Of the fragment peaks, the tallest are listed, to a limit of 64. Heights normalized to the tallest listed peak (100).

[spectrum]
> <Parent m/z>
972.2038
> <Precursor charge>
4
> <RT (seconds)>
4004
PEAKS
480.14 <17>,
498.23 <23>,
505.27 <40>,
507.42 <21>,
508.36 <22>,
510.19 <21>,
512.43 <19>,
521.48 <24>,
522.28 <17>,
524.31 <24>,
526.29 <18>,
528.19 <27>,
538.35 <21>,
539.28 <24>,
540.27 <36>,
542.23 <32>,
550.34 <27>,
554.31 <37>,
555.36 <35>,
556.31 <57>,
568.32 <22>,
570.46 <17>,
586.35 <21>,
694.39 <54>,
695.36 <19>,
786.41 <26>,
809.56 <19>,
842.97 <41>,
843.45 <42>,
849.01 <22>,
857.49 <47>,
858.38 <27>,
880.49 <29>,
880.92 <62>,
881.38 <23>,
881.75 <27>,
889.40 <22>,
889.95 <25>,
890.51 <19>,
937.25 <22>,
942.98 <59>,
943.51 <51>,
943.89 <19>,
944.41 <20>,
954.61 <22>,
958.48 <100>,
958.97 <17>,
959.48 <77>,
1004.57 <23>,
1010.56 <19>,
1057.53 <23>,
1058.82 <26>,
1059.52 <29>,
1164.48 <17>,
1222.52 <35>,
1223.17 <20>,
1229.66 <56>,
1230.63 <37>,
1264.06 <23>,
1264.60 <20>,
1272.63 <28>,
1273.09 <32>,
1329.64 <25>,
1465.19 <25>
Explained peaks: no ion series assigned
Proposed sequence: unidentified
Measured neutral mass: 3884.786 Da

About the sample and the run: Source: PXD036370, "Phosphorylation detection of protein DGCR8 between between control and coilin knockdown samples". The sample is from Homo sapiens. Sample details: material: DGCR8 protein gel band; genotype: control; extract: in-gel tryptic digest. Digested with trypsin. Fragmentation was carried out by CID, with Orbitrap Fusion as the instrument. Expect fragment mass errors of up to 0.5 m/z.